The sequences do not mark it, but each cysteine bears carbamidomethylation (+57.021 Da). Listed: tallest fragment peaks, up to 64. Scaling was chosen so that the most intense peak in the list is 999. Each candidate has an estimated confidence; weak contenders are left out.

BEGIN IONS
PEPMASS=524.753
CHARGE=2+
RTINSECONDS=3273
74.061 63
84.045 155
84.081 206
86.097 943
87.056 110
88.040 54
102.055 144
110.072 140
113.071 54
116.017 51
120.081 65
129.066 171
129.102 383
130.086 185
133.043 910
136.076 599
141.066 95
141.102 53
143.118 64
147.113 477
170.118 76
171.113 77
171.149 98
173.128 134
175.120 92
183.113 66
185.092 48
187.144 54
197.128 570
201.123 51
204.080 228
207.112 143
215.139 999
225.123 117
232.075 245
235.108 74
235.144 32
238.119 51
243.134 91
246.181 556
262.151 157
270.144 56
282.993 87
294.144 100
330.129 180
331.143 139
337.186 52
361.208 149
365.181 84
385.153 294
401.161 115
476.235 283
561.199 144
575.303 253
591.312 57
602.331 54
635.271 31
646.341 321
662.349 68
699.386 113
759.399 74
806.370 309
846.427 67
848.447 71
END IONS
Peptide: EICAVDDVK, 99%
Molecular formula: C43H73N11O17S | Calculated mass: 1047.4907 Da | Backbone bonds with an ion: 7 of 8 | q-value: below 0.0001
Peaks accounted for:
a2	215.139
immonium L/I	86.097
immonium C(cam)	133.043
y2	246.181
y1	147.113
y1-H2O	129.102
y6	646.341
y7	806.370
b3-H2O	385.153
y4	476.235
y5	575.303
int. CA	232.075
int. CA-CO	204.080
immonium K-NH3	84.081
y1-NH3	130.086
int. VDD	330.129
immonium E-H2O	84.045
y3	361.208
a1	102.055
int. CAV	331.143
b2-H2O	225.123
b2	243.134
int. AV	171.113
int. AV-CO	143.118
immonium D	88.040

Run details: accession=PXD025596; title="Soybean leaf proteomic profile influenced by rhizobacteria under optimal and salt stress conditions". Origin (species): Glycine max. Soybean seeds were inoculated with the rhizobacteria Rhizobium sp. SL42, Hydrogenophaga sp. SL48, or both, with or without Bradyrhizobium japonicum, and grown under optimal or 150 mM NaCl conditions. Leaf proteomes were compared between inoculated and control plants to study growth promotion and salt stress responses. Sample details: material: leaf; setting: growth chamber, vermiculite; time: 28 days after planting. The protease here was trypsin. The mass spectrometer was Q Exactive HF.